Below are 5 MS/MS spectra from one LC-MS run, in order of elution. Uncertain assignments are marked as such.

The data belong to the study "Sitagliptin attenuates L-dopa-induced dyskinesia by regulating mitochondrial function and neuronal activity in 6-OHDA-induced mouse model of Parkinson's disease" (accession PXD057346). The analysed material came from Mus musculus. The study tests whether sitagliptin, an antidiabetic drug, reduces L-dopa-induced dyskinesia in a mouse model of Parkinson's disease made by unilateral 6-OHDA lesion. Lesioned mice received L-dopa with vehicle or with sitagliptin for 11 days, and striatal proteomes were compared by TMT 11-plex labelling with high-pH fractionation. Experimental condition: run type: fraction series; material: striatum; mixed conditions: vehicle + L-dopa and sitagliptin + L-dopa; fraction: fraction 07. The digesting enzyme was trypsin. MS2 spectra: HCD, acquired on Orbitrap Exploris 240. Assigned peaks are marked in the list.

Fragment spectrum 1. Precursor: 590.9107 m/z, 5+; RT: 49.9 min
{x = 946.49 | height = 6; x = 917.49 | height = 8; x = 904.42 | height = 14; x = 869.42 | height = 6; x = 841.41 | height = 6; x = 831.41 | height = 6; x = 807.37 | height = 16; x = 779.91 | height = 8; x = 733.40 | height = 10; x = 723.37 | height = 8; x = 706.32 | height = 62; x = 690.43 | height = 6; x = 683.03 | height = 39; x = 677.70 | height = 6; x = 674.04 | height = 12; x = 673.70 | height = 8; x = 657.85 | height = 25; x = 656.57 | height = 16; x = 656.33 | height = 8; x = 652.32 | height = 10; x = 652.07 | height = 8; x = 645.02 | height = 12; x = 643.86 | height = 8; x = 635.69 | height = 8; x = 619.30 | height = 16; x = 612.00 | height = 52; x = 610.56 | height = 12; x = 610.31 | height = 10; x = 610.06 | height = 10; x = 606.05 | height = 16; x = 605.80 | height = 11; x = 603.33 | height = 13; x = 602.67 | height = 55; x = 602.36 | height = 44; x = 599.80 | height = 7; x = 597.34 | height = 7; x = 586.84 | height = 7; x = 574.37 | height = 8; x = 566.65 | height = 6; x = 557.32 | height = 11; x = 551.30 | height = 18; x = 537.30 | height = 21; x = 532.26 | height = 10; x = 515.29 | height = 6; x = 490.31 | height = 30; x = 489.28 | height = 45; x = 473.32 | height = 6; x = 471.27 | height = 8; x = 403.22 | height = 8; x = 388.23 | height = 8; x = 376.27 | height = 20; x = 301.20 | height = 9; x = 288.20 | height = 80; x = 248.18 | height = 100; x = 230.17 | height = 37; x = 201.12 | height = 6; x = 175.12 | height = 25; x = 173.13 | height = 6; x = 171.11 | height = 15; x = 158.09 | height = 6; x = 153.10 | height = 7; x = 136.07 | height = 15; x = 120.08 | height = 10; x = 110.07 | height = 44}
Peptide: unidentified

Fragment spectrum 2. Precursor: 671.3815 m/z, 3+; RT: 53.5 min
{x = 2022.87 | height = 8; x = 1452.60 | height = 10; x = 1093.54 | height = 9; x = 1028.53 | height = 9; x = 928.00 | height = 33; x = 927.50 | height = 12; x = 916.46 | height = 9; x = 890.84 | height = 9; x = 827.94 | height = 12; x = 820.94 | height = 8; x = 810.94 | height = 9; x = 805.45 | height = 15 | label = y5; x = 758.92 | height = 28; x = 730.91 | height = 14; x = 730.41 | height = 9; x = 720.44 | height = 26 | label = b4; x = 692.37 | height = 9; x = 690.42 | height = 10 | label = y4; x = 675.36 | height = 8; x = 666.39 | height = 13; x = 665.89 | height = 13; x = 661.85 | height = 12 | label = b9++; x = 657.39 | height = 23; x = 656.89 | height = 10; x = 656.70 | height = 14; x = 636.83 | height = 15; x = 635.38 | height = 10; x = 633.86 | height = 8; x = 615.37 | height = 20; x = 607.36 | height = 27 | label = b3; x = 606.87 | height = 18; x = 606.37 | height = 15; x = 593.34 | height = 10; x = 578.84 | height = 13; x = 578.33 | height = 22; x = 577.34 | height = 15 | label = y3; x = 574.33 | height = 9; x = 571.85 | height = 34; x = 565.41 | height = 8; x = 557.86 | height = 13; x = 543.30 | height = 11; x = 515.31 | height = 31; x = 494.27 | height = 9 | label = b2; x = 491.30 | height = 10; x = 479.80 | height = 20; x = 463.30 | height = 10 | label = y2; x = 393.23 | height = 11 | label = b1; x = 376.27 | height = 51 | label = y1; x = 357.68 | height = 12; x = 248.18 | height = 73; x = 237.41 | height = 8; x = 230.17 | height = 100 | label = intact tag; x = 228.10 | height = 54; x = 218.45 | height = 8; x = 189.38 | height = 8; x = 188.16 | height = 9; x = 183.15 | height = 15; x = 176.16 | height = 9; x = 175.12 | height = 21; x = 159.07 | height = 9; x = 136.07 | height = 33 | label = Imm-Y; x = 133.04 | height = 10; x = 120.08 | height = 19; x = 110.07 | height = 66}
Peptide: [TMT6plex]-YTLITTREDINSK[TMT6plex], high
Calculated monoisotopic mass: 2011.1356 Da; Share of listed intensity explained: 27%; Backbone bonds with an ion: 9 of 12; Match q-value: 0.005; Protein match: OXR1 short isoform C7C (Oxr1, B1H3M0); Position in protein: 20-32

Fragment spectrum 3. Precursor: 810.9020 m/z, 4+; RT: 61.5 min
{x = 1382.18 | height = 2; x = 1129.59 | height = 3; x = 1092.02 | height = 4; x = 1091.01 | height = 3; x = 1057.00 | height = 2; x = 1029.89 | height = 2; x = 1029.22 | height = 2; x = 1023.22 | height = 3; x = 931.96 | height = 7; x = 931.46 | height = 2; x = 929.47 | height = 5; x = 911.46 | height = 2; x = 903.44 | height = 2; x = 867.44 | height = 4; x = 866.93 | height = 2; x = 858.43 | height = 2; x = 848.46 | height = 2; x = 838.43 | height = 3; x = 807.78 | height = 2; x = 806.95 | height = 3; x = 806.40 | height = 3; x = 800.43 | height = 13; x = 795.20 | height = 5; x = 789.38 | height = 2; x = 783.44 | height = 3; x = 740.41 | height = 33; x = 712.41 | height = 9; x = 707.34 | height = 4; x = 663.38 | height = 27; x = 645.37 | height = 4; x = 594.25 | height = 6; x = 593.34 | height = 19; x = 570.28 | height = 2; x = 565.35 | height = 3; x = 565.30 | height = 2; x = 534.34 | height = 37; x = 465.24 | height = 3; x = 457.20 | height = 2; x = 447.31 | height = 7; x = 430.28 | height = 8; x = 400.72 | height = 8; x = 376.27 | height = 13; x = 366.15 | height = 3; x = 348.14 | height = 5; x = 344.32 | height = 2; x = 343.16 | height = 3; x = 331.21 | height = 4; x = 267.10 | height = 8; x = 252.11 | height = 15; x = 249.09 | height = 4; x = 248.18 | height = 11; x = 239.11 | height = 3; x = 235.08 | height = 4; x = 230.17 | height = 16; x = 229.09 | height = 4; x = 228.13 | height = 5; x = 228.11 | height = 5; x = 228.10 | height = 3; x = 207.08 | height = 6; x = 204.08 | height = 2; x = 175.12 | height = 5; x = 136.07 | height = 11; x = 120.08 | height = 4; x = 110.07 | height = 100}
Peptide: not identified

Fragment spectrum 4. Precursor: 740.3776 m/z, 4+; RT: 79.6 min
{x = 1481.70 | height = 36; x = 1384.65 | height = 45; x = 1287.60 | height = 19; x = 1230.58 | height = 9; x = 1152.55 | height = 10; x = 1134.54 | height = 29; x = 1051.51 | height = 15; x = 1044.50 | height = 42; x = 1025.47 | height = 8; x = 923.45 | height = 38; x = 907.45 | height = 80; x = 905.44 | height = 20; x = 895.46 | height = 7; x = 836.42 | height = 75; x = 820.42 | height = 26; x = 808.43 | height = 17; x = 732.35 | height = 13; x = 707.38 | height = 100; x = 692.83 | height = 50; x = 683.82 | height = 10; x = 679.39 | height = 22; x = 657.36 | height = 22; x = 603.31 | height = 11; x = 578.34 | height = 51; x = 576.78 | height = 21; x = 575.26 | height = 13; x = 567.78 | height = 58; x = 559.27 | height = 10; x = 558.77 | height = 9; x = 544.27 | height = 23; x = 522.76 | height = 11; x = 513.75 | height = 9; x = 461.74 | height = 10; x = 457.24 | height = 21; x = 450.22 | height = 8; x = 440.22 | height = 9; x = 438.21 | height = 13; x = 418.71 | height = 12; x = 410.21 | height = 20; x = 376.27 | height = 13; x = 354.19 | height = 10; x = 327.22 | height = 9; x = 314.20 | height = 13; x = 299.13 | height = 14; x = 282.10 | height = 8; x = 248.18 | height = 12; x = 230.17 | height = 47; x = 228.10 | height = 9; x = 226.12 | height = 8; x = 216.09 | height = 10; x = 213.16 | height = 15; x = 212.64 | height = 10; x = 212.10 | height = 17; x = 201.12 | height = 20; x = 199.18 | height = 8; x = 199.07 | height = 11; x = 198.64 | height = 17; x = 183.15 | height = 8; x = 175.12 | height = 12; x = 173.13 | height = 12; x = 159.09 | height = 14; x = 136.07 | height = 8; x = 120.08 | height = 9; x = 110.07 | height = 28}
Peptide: no peptide assigned

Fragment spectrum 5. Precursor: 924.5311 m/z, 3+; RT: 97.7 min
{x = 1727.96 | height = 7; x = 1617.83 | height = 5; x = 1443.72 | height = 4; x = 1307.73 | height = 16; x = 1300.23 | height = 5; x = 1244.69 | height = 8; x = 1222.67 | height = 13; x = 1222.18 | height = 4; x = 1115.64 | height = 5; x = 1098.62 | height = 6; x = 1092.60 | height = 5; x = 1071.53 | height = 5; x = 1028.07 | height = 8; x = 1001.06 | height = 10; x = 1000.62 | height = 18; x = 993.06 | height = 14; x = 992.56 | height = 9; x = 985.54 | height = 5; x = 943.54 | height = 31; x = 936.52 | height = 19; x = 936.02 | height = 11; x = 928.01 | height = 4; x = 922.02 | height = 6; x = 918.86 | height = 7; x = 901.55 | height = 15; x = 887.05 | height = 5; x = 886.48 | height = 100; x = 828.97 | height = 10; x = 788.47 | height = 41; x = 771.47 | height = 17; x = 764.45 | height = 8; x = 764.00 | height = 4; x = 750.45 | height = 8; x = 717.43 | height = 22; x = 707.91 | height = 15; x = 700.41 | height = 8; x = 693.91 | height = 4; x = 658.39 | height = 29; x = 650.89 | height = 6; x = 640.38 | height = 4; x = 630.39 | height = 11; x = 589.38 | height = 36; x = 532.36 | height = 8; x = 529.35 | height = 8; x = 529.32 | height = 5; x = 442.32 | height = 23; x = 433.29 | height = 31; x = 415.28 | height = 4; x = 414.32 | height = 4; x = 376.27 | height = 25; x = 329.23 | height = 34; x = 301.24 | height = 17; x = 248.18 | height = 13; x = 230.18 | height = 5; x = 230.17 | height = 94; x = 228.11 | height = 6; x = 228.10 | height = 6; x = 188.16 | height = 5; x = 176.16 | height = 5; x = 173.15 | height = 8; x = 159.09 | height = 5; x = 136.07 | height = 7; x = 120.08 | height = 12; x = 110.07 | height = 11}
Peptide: no confident match